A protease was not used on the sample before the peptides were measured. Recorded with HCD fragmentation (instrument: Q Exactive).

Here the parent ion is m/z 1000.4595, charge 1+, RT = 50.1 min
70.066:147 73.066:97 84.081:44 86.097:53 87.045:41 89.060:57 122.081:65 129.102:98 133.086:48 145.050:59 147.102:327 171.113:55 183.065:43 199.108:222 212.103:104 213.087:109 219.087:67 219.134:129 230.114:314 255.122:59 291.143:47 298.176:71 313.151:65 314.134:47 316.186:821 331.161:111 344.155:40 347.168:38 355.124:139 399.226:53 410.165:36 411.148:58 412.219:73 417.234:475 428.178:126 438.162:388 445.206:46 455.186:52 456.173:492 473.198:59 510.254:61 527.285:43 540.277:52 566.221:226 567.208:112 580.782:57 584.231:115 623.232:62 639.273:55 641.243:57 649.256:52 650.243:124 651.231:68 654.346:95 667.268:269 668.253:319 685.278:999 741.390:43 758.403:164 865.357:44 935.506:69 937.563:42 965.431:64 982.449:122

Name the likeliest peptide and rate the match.
[Gln->pyro-Glu]-QENTQTPTV - 0.99

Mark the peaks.
70.066 is imm P, 171.113 is internal TP-CO, 199.108 is internal TP, 212.103 is internal TQ-H2O, 213.087 is a2+, 219.134 is y2+, 230.114 is internal TQ, 298.176 is y3-H2O+, 313.151 is internal TQT-H2O, 316.186 is y3+, 331.161 is internal TQT, 344.155 is internal NTQ, 355.124 is b3+, 399.226 is y4-H2O+, 417.234 is y4+, 428.178 is a4+, 438.162 is b4-H2O+, 445.206 is internal NTQT, 456.173 is b4+, 473.198 is internal ENTQ, 527.285 is y5-H2O+, 566.221 is b5-H2O+, 567.208 is b5-NH3+, 584.231 is b5+, 667.268 is b6-H2O+, 668.253 is b6-NH3+, 685.278 is b6+, 982.449 is precursor-H2O+

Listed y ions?
y2, y3 and y4.

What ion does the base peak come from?
That's b6+ at m/z 685.278, in other words the first 6 residues (QENTQT), charge 1+.

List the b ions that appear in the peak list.
b3, b4, b5 and b6.